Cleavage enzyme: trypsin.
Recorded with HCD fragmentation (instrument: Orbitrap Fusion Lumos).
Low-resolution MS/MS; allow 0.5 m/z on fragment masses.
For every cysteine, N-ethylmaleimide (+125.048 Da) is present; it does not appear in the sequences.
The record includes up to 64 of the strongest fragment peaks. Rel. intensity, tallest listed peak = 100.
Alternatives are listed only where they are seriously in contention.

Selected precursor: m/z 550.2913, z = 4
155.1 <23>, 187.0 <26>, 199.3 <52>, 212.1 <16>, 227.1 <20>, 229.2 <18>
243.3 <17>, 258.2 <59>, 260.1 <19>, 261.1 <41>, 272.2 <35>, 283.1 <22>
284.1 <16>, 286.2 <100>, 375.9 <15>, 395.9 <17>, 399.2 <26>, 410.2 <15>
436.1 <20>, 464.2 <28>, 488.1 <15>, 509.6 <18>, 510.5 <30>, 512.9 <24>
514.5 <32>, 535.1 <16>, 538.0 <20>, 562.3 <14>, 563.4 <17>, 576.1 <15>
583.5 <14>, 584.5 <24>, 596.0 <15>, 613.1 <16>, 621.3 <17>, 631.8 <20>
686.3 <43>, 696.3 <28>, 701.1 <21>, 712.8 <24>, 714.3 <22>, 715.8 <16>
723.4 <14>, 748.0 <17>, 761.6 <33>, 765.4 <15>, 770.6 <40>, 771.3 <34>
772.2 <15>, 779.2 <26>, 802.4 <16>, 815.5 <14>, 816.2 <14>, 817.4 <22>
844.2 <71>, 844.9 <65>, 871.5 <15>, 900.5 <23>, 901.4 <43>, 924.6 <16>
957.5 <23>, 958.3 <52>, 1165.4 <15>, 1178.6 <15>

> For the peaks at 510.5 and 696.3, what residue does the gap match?
That is a gap of 185.8, so it matches tryptophan (W) (residue mass 186.1).

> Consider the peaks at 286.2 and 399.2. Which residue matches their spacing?
The match is leucine or isoleucine (L/I): gap 113.0, residue mass 113.1.

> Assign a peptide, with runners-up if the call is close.
VWLLFDYAEHDLWHIIK, 0.99

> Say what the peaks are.
258.2: a2, 260.1: y2, 286.2: b2, 399.2: b3, 510.5: y4, 596.0: y9++, 631.8: y10++, 686.3: b11-H2O++, 696.3: y5, 712.8: y11++, 770.6: y12++, 844.2: y13++, 844.9: b13++, 900.5: y14++, 924.6: y7, 957.5: y15++